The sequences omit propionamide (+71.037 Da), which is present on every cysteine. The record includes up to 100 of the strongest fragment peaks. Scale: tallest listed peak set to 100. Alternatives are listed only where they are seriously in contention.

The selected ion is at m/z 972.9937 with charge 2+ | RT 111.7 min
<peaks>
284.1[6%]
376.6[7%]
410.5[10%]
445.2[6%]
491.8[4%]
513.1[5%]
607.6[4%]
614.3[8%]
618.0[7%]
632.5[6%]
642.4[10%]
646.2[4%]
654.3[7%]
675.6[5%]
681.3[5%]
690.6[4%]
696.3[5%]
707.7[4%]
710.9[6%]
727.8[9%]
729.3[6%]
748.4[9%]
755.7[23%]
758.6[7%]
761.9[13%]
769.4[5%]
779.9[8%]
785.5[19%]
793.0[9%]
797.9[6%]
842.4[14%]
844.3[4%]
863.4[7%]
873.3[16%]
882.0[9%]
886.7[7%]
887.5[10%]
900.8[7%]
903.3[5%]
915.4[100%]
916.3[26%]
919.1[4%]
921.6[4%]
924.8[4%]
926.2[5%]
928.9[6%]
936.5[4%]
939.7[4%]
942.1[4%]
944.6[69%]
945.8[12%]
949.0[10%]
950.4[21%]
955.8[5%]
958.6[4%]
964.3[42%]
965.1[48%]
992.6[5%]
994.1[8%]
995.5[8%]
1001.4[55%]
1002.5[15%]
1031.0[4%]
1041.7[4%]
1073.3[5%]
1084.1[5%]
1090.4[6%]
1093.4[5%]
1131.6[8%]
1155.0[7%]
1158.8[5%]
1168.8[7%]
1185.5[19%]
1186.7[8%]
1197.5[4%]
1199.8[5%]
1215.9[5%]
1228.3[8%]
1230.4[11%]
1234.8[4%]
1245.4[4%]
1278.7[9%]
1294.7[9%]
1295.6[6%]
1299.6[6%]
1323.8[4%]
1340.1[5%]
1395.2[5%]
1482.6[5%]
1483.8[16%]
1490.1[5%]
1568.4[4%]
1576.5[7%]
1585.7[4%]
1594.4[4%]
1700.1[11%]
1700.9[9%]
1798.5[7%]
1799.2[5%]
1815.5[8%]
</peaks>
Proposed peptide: DRLAGEIMDALNNSGAAVK
Assignment confidence: 99%
PTMs: none
Calculated monoisotopic mass: 1943.9735 Da
Precursor error: -0.3 ppm
Explained intensity: 42%
Bonds covered: 9 of 18
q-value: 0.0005
Fragment assignments: 915.4 -> y18 2+ | 944.6 -> y10 | 1001.4 -> b9 | 964.3 -> precursor-H2O 2+ | 755.7 -> b7 | 1185.5 -> b11 | 1483.8 -> b14-NH3 | 873.3 -> y9 | 1002.5 -> b9 isotope | 945.8 -> y10 isotope | 1700.1 -> b17 | 642.4 -> b6 | 1186.7 -> b11 isotope | 614.3 -> a6 | 445.2 -> y5 | 1299.6 -> b12 | 1482.6 -> b14-H2O | 1041.7 -> y11-H2O | 646.2 -> y7

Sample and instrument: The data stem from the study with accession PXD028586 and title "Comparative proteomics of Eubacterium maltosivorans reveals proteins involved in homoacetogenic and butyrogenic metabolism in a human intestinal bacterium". The material is from Eubacterium maltosivorans. Sample conditions: material: cells; time: late exponential phase. Protease used: trypsin. The spectra come from LTQ Orbitrap, and fragmentation was by CID. Low-resolution MS/MS; allow 0.5 m/z on fragment masses.